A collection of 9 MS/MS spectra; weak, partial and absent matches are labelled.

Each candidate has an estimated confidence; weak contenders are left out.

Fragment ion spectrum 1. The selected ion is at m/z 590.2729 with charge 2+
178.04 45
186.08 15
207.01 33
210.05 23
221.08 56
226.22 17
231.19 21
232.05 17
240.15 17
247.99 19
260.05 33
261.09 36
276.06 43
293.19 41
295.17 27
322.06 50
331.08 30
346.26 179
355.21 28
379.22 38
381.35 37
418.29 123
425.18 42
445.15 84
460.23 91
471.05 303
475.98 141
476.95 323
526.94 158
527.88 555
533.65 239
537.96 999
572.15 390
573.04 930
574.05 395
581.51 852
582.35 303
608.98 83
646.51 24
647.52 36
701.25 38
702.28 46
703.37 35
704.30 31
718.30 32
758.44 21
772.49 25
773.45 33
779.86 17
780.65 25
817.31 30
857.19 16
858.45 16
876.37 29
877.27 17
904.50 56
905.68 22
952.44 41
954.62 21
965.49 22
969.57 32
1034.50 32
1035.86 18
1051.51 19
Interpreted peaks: -
Hits: no confident match

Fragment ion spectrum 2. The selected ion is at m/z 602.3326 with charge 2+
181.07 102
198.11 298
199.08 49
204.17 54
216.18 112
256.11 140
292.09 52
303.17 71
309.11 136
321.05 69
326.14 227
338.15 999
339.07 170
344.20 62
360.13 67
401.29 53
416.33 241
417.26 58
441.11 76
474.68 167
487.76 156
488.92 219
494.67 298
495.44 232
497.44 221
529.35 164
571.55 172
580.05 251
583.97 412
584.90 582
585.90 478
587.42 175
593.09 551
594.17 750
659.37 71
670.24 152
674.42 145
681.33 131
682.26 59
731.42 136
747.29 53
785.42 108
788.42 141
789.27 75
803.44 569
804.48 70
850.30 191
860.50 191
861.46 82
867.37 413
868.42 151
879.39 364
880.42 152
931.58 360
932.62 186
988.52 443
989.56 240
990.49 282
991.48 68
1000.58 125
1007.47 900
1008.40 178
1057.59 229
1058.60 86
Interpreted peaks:
ion	m/z
y3 +GVK	303.17
y4 +L	416.33
y6 +E(cam)E	731.42
y7 +E	860.50
y8 +K	988.52
b2 +SK	216.18
b3 +K	344.20
b5 +EE(cam)	659.37
b6 +E	788.42
b9 +LGV	1057.59
b2-H2O	198.11
b3-H2O	326.14
precursor-H2O(2+)	593.09
precursor-NH3(2+)	594.17
y4 iso1	417.26
b6 iso1	789.27
y7 iso1	861.46
y8 iso1	989.56
b9 iso1	1058.60
Hits:
  SKKEE(cam)ELGVK [very weak, 30%]
  SKKE(cam)EELGVK [very weak, 25%]
  SKK(cam)EEELGVK [very weak, 15%]
  other [very weak, 30%]

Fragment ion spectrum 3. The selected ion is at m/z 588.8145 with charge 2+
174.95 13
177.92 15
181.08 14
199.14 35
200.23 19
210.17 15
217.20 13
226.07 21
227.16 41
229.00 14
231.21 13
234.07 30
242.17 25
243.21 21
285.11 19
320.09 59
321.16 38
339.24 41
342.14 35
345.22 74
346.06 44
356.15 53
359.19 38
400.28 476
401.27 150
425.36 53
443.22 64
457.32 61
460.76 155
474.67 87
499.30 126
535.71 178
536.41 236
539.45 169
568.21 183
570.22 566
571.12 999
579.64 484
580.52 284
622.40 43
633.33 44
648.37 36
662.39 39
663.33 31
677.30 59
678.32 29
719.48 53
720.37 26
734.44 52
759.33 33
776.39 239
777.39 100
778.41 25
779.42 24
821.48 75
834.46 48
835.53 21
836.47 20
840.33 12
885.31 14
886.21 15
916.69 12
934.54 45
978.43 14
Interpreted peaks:
ion	m/z
y7	821.48
y8 +L	934.54
b3 +LEL	356.15
b4 +T	457.32
precursor-H2O(2+)	579.64
Hits:
  LELTGD(cam)TSKR [very weak, 30%]
  QNLSTINTGTK [very weak, 10%]
  LELTGDTSK(cam)R [very weak, 5%]
  other [weak, 55%]

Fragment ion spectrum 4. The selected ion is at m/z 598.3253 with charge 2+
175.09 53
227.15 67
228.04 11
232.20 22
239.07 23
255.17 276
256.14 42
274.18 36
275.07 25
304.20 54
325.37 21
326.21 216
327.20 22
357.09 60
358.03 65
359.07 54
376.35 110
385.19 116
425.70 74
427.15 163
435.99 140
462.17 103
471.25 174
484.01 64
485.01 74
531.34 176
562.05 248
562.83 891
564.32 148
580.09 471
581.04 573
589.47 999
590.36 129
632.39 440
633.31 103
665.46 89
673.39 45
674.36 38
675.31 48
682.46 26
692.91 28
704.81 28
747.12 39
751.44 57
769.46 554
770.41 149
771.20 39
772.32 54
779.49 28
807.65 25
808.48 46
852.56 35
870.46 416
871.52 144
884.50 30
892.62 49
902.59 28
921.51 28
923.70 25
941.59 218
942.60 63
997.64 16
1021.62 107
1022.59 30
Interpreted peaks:
ion	m/z
y1 +R	175.09
y2 +E	304.20
y4 +NL	531.34
y5 +T	632.39
y6 +H	769.46
y6(2+)	385.19
y7 +T	870.46
y7(2+)	435.99
y8 +A	941.59
y8(2+)	471.25
b2 +(fo)-LI	255.17
b3 +A	326.21
b5 +TH	564.32
b6 +T	665.46
b7 +N	779.49
b8 +L	892.62
b9 +E	1021.62
y6-H2O(2+)	376.35
y7-H2O	852.56
a2	227.15
precursor-H2O(2+)	589.47
y5 iso1	633.31
y6 iso1	770.41
y7 iso1	871.52
y8 iso1	942.60
b9 iso1	1022.59
Hits:
  (fo)-LIATHTNLER [strong, 90%]

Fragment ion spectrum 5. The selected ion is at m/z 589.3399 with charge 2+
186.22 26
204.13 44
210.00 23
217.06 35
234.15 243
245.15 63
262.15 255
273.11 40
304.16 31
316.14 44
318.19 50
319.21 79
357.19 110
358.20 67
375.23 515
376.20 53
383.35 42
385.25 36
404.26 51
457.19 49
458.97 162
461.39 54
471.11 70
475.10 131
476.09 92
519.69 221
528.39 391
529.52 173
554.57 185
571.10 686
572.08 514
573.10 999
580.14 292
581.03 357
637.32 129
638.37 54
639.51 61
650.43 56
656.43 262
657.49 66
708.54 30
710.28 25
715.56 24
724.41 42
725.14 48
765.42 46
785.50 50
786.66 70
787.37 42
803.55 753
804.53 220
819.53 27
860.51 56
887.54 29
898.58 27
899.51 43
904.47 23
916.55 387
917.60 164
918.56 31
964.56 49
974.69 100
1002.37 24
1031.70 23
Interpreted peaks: -
Hits: no reliable match

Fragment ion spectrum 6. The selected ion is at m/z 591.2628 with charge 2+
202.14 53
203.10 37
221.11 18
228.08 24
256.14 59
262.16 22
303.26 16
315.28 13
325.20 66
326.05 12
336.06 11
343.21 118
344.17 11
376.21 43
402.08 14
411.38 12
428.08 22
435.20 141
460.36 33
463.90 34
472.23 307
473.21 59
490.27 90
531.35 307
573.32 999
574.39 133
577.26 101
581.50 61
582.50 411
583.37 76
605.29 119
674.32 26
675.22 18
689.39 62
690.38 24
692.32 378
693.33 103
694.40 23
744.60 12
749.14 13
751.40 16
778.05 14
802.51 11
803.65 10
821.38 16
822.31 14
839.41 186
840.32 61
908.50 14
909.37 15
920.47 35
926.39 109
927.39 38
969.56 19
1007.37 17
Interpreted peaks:
ion	m/z
y2 +SR	262.16
y3 +N	376.21
y5 +DN	605.29
y6 +S	692.32
y7 +F	839.41
y8 +S	926.39
y8(2+)	463.90
b2 +(fo)-NI	256.14
b3 +S	343.21
b5 +FS	577.26
b8 +DNN	920.47
b3-H2O	325.20
b4-H2O	472.23
a2	228.08
y4 or b4	490.27
precursor-H2O(2+)	582.50
y6 iso1	693.33
y7 iso1	840.32
y8 iso1	927.39
Hits:
  (fo)-NISFSDNNSR [strong, 85%]
  other [very weak, 15%]

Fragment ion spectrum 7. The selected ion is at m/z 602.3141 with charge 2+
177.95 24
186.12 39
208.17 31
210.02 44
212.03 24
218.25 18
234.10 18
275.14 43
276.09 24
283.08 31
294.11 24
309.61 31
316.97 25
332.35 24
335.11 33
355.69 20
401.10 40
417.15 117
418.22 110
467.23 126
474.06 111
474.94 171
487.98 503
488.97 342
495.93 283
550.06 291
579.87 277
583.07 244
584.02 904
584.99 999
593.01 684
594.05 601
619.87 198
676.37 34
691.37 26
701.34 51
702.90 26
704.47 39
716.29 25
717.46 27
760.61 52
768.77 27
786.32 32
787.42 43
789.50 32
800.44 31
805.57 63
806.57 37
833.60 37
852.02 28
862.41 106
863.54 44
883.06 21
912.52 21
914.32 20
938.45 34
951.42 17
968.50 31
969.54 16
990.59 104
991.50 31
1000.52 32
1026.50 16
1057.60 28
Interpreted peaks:
ion	m/z
y2 +AK	218.25
y6	676.37
y7 +E	805.57
y8 +K(cam)	990.59
y8(2+)	495.93
b6	786.32
b9 +TVA	1057.60
y7-H2O	787.42
b8-H2O	968.50
a2	186.12
precursor-H2O(2+)	593.01
y7 iso1	806.57
y8 iso1	991.50
Hits:
  NVK(cam)EEETVAK [very weak, 30%]
  NVKE(cam)EETVAK [very weak, 25%]
  NVKEEE(cam)TVAK [very weak, 5%]
  NVKEE(cam)ETVAK [very weak, 5%]
  other [very weak, 35%]

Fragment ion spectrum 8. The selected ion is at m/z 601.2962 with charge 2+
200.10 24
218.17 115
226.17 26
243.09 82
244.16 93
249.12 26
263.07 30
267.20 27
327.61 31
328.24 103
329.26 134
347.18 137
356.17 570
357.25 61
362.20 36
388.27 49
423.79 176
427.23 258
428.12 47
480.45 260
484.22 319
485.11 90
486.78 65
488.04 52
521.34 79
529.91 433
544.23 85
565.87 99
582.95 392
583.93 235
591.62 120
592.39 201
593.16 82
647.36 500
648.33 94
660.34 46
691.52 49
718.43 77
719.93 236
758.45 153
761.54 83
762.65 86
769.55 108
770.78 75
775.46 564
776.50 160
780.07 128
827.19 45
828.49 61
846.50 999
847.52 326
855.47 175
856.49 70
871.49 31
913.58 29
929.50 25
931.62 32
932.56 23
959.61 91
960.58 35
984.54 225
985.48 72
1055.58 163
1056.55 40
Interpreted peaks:
ion	m/z
y2 +AK	218.17
y3 +E	347.18
y4 +H	484.22
y5 +Y	647.36
y6 +Q	775.46
y6(2+)	388.27
y7 +A	846.50
y7(2+)	423.79
y8 +L	959.61
y8(2+)	480.45
y9(2+) +V	529.91
b2 +(fo)-DV	243.09
b3 +L	356.17
b4 +A	427.23
b6 +QY	718.43
b7 +H	855.47
b8 +E	984.54
b9 +A	1055.58
y2-H2O	200.10
y3-H2O	329.26
y6-NH3	758.45
y7-H2O	828.49
b2-NH3	226.17
a3	328.24
precursor-H2O(2+)	592.39
b3 iso1	357.25
b4 iso1	428.12
y4 iso1	485.11
y5 iso1	648.33
y6 iso1	776.50
y7 iso1	847.52
b7 iso1	856.49
y8 iso1	960.58
b8 iso1	985.48
b9 iso1	1056.55
Hits:
  (fo)-DVLAQYHEAK [strong, 85%]
  other [very weak, 15%]

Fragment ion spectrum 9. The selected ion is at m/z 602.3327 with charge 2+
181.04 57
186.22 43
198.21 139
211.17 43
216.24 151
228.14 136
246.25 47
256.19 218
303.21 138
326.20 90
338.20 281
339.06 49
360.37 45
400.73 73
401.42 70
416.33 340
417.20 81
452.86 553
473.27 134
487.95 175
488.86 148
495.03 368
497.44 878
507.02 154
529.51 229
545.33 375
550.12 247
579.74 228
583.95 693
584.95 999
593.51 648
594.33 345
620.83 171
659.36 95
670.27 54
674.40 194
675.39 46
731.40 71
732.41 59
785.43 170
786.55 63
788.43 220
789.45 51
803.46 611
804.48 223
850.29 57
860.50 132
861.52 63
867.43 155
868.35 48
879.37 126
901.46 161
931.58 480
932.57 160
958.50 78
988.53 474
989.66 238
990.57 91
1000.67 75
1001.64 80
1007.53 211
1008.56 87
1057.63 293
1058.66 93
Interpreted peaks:
ion	m/z
y2 +VK	246.25
y3 +G	303.21
y4 +L	416.33
y5 +E	545.33
y6 +E(cam)	731.40
y7 +E	860.50
y8 +K	988.53
y8(2+)	495.03
b2 +SK	216.24
b4 +KE	473.27
b5 +E(cam)	659.36
b6 +E	788.43
b7 +L	901.46
b8 +G	958.50
b9 +V	1057.63
b9(2+)	529.51
y2-H2O	228.14
b2-H2O	198.21
b3-H2O	326.20
precursor-H2O(2+)	593.51
y4 iso1	417.20
b6 iso1	789.45
y7 iso1	861.52
y8 iso1	989.66
b9 iso1	1058.66
Hits:
  SKKEE(cam)ELGVK [weak, 45%]
  SKK(cam)EEELGVK [very weak, 20%]
  SKKE(cam)EELGVK [very weak, 5%]
  other [very weak, 30%]

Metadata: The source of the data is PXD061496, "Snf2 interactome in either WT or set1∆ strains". Origin (species): Saccharomyces cerevisiae. Sample conditions: material: Snf2-GFP affinity purification; extract: GFP nanobody pull-down, in-gel trypsin digest. The protease used was trypsin. Measured on Orbitrap Fusion. Fragment masses are of low resolution, good to about 0.5 m/z.